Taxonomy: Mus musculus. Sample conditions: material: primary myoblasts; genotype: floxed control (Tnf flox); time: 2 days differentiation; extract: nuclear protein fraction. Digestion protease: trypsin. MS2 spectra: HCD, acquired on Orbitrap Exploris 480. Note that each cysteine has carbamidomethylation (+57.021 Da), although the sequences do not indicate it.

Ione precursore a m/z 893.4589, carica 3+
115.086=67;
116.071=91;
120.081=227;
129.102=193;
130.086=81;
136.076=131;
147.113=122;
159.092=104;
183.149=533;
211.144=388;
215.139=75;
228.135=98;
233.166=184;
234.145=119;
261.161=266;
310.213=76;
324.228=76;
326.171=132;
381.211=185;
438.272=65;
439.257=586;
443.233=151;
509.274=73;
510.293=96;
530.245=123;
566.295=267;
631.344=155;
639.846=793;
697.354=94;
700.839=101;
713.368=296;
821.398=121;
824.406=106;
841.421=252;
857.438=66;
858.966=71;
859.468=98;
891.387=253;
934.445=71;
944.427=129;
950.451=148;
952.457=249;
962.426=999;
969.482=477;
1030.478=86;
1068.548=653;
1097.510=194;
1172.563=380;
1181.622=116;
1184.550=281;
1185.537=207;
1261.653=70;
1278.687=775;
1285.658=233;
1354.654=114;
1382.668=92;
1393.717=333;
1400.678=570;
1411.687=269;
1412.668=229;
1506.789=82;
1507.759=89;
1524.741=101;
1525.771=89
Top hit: AKGEDTMSAAPLLDPIVQQFGQFSK (0.99)
Chemical formula: C119H188N30O38S | Monoisotopic mass: 2677.3422 Da | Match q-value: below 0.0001 | Protein: Death-inducer obliterator 1 (Dido1, Q8C9B9) | Location: 1343-1367 | Protein's organism: Mus musculus
Peak identities: b(3)-18^2 (120.081) | y(1)-18 (129.102) | y(1)-17 (130.086) | y(1) (147.113) | internal PL-28 (183.149) | internal PL (211.144) | internal VQ (228.135) | y(2) (234.145) | internal PIV (310.213) | internal PLL (324.228) | internal LDP (326.171) | y(3) (381.211) | internal PIVQ (438.272) | internal PLLD (439.257) | y(4) (509.274) | b(11)^2 (530.245) | y(5) (566.295) | y(11)-17^2 (631.344) | y(11)^2 (639.846) | y(12)^2 (697.354) | b(14)^2 (700.839) | y(6) (713.368) | y(7)-17 (824.406) | y(7) (841.421) | y(15)^2 (858.966) | y(15)^2 13C (859.468) | b(9) (891.387) | b(10)-18 (944.427) | y(8)-17 (952.457) | b(10) (962.426) | y(8) (969.482) | y(9) (1068.548) | b(12) (1172.563) | y(10) (1181.622) | y(11)-17 (1261.653) | y(11) (1278.687) | b(13) (1285.658) | b(14)-18 (1382.668) | y(12) (1393.717) | b(14) (1400.678) | y(13) (1506.789)